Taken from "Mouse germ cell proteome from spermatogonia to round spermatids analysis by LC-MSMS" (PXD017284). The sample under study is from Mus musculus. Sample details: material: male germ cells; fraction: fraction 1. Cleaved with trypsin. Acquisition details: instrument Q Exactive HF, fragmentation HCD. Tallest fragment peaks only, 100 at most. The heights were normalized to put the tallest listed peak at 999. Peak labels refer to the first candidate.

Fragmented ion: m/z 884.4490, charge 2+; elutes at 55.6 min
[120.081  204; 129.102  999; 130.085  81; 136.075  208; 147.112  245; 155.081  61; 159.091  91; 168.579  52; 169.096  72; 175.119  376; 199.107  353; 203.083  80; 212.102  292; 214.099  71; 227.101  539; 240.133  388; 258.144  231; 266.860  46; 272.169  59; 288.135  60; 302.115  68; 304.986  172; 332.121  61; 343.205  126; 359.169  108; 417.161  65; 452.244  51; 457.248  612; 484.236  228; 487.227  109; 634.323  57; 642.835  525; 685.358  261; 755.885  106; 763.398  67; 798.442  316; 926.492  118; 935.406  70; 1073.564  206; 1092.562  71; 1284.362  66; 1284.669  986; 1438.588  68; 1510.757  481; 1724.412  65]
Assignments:
175.119,y1
343.205,y3
457.248,y4
685.358,y6
798.442,y7
926.492,y8
1073.564,y9
1284.669,y11
642.835,y11(2+)
1510.757,y13
755.885,y13(2+)
258.144,b2
484.236,b4
634.323,y11-NH3(2+)
240.133,b2-H2O
169.096,PA internal
199.107,EP-CO internal
212.102,PN internal
227.101,EP internal
359.169,PNF internal
487.227,PNFQ internal
120.081,Imm-F
Putative peptide: KEPEPNFQLLDNPAR, probability 99%
Modifications: none; Monoisotopic mass: 1766.8951 Da; Precursor error: -6.6 ppm; Bonds covered: 9 of 14; Measured neutral mass: 1766.883 Da; Residues the ladder does not order: K1-E2, P3-E4, P5-N6, L10-D11, P13-A14